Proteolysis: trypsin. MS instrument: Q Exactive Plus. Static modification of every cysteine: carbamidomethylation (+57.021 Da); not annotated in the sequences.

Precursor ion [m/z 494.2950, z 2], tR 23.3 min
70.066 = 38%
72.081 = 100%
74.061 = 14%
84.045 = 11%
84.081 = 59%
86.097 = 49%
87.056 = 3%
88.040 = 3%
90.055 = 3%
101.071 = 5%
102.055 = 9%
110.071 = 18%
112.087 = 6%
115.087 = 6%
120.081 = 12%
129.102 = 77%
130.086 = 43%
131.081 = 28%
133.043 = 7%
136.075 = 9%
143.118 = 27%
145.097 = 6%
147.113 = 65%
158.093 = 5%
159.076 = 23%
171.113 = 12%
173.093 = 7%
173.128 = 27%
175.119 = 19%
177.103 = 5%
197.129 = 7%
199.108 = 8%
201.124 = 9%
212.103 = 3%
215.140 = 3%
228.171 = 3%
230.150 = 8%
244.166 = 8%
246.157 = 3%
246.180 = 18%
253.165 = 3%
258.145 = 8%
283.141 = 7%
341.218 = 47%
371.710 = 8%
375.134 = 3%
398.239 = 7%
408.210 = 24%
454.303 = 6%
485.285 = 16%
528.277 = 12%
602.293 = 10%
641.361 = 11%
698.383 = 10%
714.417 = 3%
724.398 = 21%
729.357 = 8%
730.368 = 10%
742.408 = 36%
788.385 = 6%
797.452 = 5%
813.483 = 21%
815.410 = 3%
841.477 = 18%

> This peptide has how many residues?
8 residues long.

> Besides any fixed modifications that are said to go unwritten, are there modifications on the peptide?
No, none.

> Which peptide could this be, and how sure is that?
{"IREELTVK": "90%"}

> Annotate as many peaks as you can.
immonium V = 72.081; immonium T = 74.061; immonium E-H2O = 84.045; immonium K-NH3 = 84.081; immonium L/I = 86.097; immonium E = 102.055; immonium R-NH3 = 112.087; y1-H2O = 129.102; y1-NH3 = 130.086; y1 = 147.113; y2-H2O = 228.171; y2 = 246.180; b2-NH3 = 253.165; b6++ = 371.710; parent-H2O++ = 485.285; b4 = 528.277; b5 = 641.361; a6 = 714.417; b6-H2O = 724.398; b6 = 742.408; a7 = 813.483; b7 = 841.477

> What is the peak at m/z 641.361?
It is b5 at m/z 641.361: the first 5 residues (IREEL), charge 1+.